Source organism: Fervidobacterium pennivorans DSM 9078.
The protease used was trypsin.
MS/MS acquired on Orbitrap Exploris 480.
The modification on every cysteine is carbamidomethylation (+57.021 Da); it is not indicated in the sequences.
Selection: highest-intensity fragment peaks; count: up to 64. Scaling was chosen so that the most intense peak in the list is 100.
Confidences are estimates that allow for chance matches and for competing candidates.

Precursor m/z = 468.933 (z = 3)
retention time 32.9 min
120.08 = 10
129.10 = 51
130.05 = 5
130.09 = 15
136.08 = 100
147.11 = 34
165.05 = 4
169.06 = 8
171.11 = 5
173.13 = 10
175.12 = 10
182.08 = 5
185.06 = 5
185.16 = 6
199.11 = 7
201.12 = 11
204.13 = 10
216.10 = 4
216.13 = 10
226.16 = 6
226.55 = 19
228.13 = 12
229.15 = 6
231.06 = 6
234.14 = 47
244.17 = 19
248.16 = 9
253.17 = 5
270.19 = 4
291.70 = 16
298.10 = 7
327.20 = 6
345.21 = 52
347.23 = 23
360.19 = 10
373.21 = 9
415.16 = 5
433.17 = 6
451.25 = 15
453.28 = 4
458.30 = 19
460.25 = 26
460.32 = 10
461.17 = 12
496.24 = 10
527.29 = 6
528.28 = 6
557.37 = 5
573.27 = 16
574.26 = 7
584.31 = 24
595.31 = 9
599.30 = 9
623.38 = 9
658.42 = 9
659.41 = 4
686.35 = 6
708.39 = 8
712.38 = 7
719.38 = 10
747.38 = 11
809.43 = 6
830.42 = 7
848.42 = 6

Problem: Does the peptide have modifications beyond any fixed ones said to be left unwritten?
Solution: Negative.

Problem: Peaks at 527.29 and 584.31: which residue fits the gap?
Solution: gap=57.02; residue=glycine (G); residue mass=57.02

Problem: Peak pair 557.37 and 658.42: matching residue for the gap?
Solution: The residue matching the gap of 101.05 is threonine (T), residue mass 101.05.

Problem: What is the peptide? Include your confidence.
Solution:
1. IRQEGYTVIPTK (0.99)

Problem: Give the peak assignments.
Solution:
136.08	Y immonium
345.21	y3
129.10	y1-H2O
147.11	y1
584.31	b5
458.30	y4
130.09	y1-NH3
747.38	b6
719.38	a6
248.16	y2
658.42	y6
830.42	b7-H2O
527.29	b4
327.20	y3-H2O
848.42	b7
557.37	y5
253.17	b2-NH3
270.19	b2
Likely also present: QGEYLISK [z=2] - y2 234.14, y3 347.23, y4 460.32, y5 623.38, y7 809.43